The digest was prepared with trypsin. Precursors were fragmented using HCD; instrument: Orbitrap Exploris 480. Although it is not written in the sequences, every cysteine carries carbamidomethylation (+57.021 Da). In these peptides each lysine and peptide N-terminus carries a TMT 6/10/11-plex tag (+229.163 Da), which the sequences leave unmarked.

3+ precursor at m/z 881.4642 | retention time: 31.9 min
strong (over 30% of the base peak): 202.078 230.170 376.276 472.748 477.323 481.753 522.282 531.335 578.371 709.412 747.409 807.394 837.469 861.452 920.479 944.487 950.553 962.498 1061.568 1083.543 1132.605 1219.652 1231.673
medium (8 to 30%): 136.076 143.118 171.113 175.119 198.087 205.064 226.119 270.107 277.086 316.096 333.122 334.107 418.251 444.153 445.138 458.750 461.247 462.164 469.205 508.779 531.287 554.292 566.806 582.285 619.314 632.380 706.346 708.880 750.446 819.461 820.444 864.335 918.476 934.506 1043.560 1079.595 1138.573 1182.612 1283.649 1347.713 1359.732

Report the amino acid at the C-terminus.
Lysine, symbol K.

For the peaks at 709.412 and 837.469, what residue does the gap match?
For a gap of 128.057, the match is glutamine (Q), with residue mass 128.059.

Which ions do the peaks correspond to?
143.118 is internal VA-28, 171.113 is internal VA, 205.064 is internal GM[+15.9949], 230.170 is cleaved tag, 277.086 is internal M[+15.9949]E, 316.096 is internal GM[+15.9949]E-18, 333.122 is internal QGM[+15.9949], 334.107 is internal GM[+15.9949]E, 376.276 is y1, 418.251 is b2, 462.164 is internal QGM[+15.9949]E, 477.323 is y2, 531.335 is b3, 578.371 is y3, 632.380 is b4, 709.412 is y4, 747.409 is b5, 819.461 is y5-18, 820.444 is y5-17, 837.469 is y5, 861.452 is b6, 934.506 is a7, 944.487 is b7-18, 950.553 is y6, 962.498 is b7, 1043.560 is b8-18, 1061.568 is b8, 1079.595 is y7, 1132.605 is b9, 1219.652 is y9-64, 1231.673 is b10, 1283.649 is y9, 1347.713 is y10-64, 1359.732 is b11

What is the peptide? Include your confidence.
  STITDNTVAVQGM[+15.9949]EIQMTTK	very high, 99%

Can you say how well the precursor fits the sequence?
Compared with the calculated m/z (881.4642), the error amounts to 0.0 ppm.

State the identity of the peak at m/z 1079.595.
That's y7 at m/z 1079.595, in other words the last 7 residues (EIQMTTK), charge 1+.

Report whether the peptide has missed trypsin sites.
It has none.

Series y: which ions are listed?
y1, y2, y3, y4, y5, y6, y7 and y9.